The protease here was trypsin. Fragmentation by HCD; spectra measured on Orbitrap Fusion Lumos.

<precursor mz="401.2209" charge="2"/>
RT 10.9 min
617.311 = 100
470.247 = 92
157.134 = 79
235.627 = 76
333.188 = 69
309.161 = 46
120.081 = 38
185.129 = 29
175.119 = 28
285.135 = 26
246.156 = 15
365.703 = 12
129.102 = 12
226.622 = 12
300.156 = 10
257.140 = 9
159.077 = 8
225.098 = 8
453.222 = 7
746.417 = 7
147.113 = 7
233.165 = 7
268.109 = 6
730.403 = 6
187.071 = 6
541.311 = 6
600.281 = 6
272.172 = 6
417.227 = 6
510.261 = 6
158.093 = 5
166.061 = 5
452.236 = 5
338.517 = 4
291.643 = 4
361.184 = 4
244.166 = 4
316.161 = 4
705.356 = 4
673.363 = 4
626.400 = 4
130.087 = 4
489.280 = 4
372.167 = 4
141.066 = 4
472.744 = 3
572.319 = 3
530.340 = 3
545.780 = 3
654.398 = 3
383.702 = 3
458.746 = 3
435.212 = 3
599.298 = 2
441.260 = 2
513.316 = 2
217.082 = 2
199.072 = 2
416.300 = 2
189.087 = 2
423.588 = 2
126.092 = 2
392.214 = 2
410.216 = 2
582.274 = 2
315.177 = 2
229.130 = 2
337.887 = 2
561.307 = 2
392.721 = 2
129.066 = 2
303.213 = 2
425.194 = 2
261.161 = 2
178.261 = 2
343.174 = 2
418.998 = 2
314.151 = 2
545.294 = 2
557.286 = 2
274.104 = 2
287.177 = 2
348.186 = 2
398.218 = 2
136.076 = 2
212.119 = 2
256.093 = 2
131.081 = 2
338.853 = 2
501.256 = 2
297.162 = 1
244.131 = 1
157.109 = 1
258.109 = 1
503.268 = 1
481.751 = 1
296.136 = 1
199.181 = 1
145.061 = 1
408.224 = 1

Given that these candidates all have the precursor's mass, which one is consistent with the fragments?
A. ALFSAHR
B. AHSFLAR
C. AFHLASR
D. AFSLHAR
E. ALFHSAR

Candidate E, ALFHSAR.

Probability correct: 99%
Fragment matches: 175.119 [y1 +R]; 246.156 [y2 +A]; 333.188 [y3 +S]; 470.247 [y4 +H]; 235.627 [y4++]; 617.311 [y5 +F]; 309.161 [y5++]; 730.403 [y6 +L]; 365.703 [y6++]; 185.129 [b2 +AL]; 157.109 [y1-H2O]; 158.093 [y1-NH3]; 229.130 [y2-NH3]; 315.177 [y3-H2O]; 316.161 [y3-NH3]; 452.236 [y4-H2O]; 453.222 [y4-NH3]; 226.622 [y4-H2O++]; 300.156 [y5-H2O++]; 157.134 [a2]; 392.214 [parent-H2O++]; 131.081 [internal SA-CO]; 141.066 [internal SA-H2O]; 159.077 [internal SA]; 225.098 [internal HS]; 233.165 [internal LF-CO]; 257.140 [internal FH-CO]; 261.161 [internal LF]; 285.135 [internal FH]; 296.136 [internal HSA]; 372.167 [internal FHS]; 398.218 [internal LFH]; 120.081 [imm(F)]